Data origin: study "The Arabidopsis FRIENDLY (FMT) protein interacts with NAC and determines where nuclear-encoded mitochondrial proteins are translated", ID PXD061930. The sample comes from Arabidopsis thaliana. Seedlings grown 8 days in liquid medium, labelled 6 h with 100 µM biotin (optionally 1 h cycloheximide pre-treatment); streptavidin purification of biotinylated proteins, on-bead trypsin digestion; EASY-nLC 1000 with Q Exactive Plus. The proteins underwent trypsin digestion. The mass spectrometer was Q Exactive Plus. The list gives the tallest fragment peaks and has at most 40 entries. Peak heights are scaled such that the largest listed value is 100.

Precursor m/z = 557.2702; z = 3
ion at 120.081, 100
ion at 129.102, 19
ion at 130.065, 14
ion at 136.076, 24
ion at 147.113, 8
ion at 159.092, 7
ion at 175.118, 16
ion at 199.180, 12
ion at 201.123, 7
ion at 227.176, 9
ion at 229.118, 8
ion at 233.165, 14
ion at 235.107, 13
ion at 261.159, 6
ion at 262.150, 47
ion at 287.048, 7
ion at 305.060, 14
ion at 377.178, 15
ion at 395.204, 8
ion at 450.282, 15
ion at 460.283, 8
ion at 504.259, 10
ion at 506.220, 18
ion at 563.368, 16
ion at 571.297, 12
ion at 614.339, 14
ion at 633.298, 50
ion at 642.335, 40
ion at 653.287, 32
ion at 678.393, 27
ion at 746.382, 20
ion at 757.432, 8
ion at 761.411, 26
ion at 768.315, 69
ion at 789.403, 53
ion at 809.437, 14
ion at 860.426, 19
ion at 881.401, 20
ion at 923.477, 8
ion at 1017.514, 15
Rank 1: RPPGYAFLDFEDSR (0.99)
Modifications: none
Precursor mass error: -0.5 ppm
Intensity explained: 66%
Backbone bonds with an ion: 9 of 13
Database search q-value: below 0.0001
Precursor neutral mass: 1668.789 Da
Residues whose order the peaks leave open: R1-Y5
Explained peaks: y1 = 175.118 | y2 = 262.150 | y3 = 377.178 | y4 = 506.220 | y5 = 653.287 | y6 = 768.315 | y7 = 881.401 | b5 = 571.297 | b6 = 642.335 | b7 = 789.403 | b7++ = 395.204 | b9 = 1017.514 | a6 = 614.339 | a7 = 761.411 | int(LD-CO) = 201.123 | int(LD) = 229.118 | int(FL-CO) = 233.165 | int(YA) = 235.107 | int(FL) = 261.159 | Imm-F = 120.081 | Imm-Y = 136.076
Looks chimeric with: ARFEELNMDLFRK [z=3] - y1 = 147.113 | y3 = 450.282 | b4 = 504.259 | y4 = 563.368 | b5 = 633.298 | y5 = 678.393 | b6 = 746.382 | y6 = 809.437 | b7 = 860.426 | y7 = 923.477